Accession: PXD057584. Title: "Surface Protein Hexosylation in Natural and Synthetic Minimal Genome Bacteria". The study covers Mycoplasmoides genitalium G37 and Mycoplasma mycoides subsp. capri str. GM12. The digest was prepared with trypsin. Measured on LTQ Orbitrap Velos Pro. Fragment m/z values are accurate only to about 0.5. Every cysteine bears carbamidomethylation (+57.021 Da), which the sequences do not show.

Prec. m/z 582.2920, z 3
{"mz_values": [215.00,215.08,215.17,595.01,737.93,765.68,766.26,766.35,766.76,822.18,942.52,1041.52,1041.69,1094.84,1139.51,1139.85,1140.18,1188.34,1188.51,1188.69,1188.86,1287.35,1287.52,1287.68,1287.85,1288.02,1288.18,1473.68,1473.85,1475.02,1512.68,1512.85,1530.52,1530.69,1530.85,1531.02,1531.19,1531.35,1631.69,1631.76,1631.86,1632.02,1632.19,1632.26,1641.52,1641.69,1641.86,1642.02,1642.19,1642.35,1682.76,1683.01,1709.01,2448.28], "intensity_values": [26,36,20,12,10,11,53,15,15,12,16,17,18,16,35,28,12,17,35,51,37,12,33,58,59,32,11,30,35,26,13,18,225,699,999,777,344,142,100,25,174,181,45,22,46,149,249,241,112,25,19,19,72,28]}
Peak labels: b_2 (215.08), y_14^2 (766.26), y_8 (942.52), y_9 (1041.69), y_10 (1188.69), y_11 (1287.85), y_13 (1473.85), y_13+i (1475.02), y_14 (1530.85), y_15 (1632.02)
Call: LTGGEVFVTDHTNAQR
Confidence: highly likely
Modified residues: none
Formula: C74H117N23O26
Calculated mass: 1743.8540 Da
Precursor error: +0.1 ppm
Share of listed intensity explained: 27%
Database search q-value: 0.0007